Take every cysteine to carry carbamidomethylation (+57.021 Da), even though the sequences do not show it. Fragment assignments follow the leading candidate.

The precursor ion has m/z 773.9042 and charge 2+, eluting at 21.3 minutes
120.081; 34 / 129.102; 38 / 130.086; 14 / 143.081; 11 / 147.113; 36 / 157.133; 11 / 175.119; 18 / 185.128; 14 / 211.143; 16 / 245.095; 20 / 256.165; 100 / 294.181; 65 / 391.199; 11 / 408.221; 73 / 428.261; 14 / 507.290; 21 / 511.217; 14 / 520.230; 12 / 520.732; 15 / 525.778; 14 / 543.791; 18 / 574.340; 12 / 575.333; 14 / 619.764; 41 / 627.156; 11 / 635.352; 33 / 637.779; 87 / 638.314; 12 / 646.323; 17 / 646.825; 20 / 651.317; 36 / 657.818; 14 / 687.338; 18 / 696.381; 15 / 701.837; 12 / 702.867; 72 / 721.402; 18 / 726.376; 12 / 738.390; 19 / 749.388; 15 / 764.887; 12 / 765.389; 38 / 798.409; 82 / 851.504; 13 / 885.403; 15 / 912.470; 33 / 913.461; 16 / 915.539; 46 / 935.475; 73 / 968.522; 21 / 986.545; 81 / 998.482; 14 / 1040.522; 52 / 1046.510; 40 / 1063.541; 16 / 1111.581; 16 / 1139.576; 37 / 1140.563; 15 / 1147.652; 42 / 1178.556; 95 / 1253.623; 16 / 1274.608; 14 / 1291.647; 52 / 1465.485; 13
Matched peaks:
147.113: y1
294.181: y2
408.221: y3
507.290: y4
635.352: y5
798.409: y6
935.475: y7
1063.541: y8
1178.556: y9
1291.647: y10
646.323: y10 2+
702.867: y11 2+
738.390: y12 2+
143.081: b2
256.165: b3
749.388: b7
912.470: b8
1040.522: b9
1139.576: b10
1253.623: b11
129.102: y1-H2O
130.086: y1-NH3
391.199: y3-NH3
1046.510: y8-NH3
1274.608: y10-NH3
721.402: a7
1111.581: a10
764.887: precursor-H2O 2+
765.389: precursor-NH3 2+
157.133: int AL-CO
185.128: int AL
120.081: imm(F)
646.825: y10 2+ isotope
Possible identities:
1. AALLN(+0.98)QHYQVNFK (prob. 0.95)
Formula: C71H107N19O20; Precursor mass error: -0.1 ppm; Share of listed intensity explained: 63%; Bond coverage: 12 of 12; Order not shown by the fragments: none

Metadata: Species of origin: Homo sapiens. Conditions of this sample: run type: fraction series; strain: HEK293; material: cells; fraction: 21. The proteins underwent trypsin digestion. How were the ions fragmented? By HCD.